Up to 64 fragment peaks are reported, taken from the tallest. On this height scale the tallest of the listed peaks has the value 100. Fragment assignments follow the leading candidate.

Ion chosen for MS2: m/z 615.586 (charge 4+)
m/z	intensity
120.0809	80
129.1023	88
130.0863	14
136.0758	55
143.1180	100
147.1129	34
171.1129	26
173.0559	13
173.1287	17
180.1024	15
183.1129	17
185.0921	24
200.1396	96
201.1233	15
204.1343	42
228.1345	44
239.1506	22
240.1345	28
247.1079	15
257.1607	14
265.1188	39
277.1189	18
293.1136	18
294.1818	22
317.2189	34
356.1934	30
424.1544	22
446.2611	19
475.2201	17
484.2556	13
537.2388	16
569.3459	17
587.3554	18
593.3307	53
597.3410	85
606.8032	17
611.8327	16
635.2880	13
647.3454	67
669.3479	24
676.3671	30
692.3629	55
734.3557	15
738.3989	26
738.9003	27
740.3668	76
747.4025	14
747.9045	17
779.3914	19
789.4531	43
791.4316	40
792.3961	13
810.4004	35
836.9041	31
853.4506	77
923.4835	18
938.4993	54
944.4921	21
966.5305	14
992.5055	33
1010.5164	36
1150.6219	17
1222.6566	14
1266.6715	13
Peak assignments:
- y1 +K, 147.1129
- y2 +G, 204.1343
- y3 +I, 317.2189
- y4 +E, 446.2611
- y5 +F, 593.3307
- y6 +M[+15.9949], 740.3668
- y7 +L, 853.4506
- y8 +I, 966.5305
- b2 +NI, 228.1345
- b3 +Q, 356.1934
- b12++, 647.3454
- b14++ +IS, 747.4025
- y1-H2O, 129.1023
- y1-NH3, 130.0863
- y6-CH4SO, 676.3671
- y7-CH4SO, 789.4531
- b14-H2O++, 738.3989
- a2, 200.1396
- int M[+15.9949]FE, 424.1544
- int LM[+15.9949]FE, 537.2388
- F immonium, 120.0809
- b14-H2O++ M+1, 738.9003
- b14++ M+1, 747.9045
Matches:
1) NIQKPPKSDLGDISILM[+15.9949]FEIGK [secure, 99%]
Elemental formula: C110H183N27O34S
Residues the ladder does not order: N1-I2, K4-D12, I13-S14

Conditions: Organism of origin: Borreliella burgdorferi. Experimental condition: run type: fraction series; strain: B31-5A4; extract: total proteome, high pH reversed-phase fractionation; fraction: fraction 11.